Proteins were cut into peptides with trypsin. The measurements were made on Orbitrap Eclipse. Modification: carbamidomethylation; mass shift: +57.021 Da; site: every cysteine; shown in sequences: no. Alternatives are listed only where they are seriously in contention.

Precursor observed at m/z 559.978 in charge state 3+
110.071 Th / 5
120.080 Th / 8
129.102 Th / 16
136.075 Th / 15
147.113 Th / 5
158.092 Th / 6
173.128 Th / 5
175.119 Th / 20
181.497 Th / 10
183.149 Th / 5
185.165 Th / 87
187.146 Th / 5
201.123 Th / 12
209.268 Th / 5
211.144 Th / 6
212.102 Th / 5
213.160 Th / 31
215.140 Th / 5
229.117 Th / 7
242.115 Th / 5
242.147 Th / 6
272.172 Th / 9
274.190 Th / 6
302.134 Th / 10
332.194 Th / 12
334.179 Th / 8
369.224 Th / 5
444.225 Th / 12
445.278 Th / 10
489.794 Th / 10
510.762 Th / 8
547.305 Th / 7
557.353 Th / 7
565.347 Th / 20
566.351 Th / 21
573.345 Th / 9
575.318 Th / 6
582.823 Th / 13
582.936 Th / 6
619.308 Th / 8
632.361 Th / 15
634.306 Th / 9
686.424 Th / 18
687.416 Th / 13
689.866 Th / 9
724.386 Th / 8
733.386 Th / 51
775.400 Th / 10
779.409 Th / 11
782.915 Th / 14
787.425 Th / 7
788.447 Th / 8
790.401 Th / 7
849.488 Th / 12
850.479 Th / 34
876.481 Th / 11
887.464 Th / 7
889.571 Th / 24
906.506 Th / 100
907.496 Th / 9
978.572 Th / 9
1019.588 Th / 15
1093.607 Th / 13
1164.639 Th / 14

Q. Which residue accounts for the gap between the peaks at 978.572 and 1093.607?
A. Gap 115.035: aspartate (D), residue mass 115.027.

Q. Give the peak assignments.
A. 175.119 -> y1 +R, 274.190 -> y2 +V, 687.416 -> y6, 850.479 -> y7 +Y, 978.572 -> y8 +K, 489.794 -> y8(2+), 1093.607 -> y9 +D, 547.305 -> y9(2+), 1164.639 -> y10 +A, 582.823 -> y10(2+), 632.361 -> y11(2+) +V, 689.866 -> y12(2+) +D, 733.386 -> y13(2+) +S, 782.915 -> y14(2+) +V, 213.160 -> b2 +IV, 158.092 -> y1-NH3, 724.386 -> y13-H2O(2+), 185.165 -> a2, 173.128 -> internal LS-CO, 201.123 -> internal LS, 302.134 -> internal VSD, 136.075 -> imm. Y

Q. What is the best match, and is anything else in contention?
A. IVSDVADKYNLSVVR
Estimated probability: 99%

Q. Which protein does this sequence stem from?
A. Methionine aminopeptidase (TGME49_248850, A0A125YXK8), residues 300 to 314.

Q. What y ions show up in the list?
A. y1, y2, y6, y7, y8, y9, y10, y11, y12, y13 and y14.